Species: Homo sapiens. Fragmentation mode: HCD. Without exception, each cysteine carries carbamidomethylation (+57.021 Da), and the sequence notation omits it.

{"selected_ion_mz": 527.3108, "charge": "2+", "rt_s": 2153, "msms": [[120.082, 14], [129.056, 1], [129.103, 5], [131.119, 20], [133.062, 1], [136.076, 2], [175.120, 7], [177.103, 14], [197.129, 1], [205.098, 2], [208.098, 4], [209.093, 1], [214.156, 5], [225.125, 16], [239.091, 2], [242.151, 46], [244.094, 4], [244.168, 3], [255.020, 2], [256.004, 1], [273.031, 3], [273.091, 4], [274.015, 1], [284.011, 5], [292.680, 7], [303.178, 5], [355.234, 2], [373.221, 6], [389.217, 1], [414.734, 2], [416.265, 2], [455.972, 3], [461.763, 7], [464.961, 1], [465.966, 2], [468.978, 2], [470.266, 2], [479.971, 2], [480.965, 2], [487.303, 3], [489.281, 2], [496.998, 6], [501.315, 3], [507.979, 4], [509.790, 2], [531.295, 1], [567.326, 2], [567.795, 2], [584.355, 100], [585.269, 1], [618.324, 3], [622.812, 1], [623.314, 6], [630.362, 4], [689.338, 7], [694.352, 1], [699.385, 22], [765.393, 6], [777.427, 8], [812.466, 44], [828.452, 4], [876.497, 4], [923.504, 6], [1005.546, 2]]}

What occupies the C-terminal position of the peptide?
R, arginine.

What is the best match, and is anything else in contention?
LQIDPAIQR
Certainty: 99%
Other contenders: none

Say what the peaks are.
y1 at 175.120, a2 at 214.156, b2-NH3 at 225.125, b2 at 242.151, y5²⁺ at 292.680, y2 at 303.178, b3 at 355.234, y3 at 416.265, y8-H2O²⁺ at 461.763, b4 at 470.266, y4 at 487.303, y5-NH3 at 567.326, y5 at 584.355, y6 at 699.385, y7 at 812.466, y8-NH3 at 923.504

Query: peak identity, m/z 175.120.
For m/z 175.120, the assignment is y1: the last residue (R), charge 1+.